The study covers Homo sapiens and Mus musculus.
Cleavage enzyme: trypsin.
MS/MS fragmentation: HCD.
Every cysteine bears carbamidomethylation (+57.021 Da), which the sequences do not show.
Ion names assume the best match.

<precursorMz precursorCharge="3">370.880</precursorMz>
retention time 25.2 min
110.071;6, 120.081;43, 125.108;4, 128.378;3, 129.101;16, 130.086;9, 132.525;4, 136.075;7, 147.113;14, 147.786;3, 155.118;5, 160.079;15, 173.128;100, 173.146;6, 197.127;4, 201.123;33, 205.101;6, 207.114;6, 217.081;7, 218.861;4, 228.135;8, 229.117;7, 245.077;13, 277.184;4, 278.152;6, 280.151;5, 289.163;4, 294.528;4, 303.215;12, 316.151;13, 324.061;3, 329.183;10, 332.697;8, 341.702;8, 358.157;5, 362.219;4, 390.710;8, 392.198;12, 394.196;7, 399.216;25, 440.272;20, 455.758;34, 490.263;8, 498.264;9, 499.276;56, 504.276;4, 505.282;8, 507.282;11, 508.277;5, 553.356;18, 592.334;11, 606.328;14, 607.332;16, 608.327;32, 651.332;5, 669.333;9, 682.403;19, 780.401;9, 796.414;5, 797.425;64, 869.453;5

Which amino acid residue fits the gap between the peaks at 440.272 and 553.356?
gap=113.084; residue=leucine or isoleucine (L/I); residue mass=113.084

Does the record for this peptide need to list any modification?
None.

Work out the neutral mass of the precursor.
M = (m/z − 1.00728) × 3 = 1109.618 Da.

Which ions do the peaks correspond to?
147.11 y1; 303.22 y2; 440.27 y3; 553.36 y4; 277.18 y4++; 682.40 y5; 341.70 y5++; 797.43 y6; 399.22 y6++; 455.76 y7++; 499.28 y8++; 201.12 b2; 129.10 y1-H2O; 130.09 y1-NH3; 332.70 y5-H2O++; 780.40 y6-NH3; 490.26 y8-H2O++; 173.13 a2; 217.08 int(DE-CO); 229.12 int(LD); 245.08 int(DE); 316.15 int(SLD); 358.16 int(LDE); 110.07 Imm-H

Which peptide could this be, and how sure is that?
LSLDELHRK (very high)

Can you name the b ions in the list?
b2.

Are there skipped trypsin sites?
It contains 1, located after R8.

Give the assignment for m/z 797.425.
The peak at m/z 797.425 comes from y6, that is, the last 6 residues (DELHRK), charge 1+.